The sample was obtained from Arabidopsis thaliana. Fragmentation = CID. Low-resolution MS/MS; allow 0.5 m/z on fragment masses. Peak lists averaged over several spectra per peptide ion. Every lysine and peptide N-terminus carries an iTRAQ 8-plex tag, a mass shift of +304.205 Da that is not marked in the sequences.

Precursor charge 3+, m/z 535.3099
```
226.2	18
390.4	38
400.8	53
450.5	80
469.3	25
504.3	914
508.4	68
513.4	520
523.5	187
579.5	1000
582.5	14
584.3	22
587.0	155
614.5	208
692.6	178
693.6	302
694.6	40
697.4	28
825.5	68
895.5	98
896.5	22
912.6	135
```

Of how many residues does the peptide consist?
Number of residues: 9.

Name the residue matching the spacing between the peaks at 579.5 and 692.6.
The peaks are 113.1 apart, matching leucine or isoleucine (L/I) with residue mass 113.1.

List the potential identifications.
DYLESLGAK [0.99]

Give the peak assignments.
{"y3": 579.5, "b6-H2O^2+ or y2-H2O": 504.3, "b6^2+": 513.4, "y4": 692.6, "b5": 912.6, "b4": 825.5, "y5^2+": 390.4}

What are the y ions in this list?
y3, y4 and y5.

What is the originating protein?
FAM10 family protein At4g22670 (At4g22670, Q93YR3), residues 33 to 41.

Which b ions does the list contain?
b4, b5 and b6.

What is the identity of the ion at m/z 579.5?
That peak, m/z 579.5, is y3: the last 3 residues (GAK), charge 1+.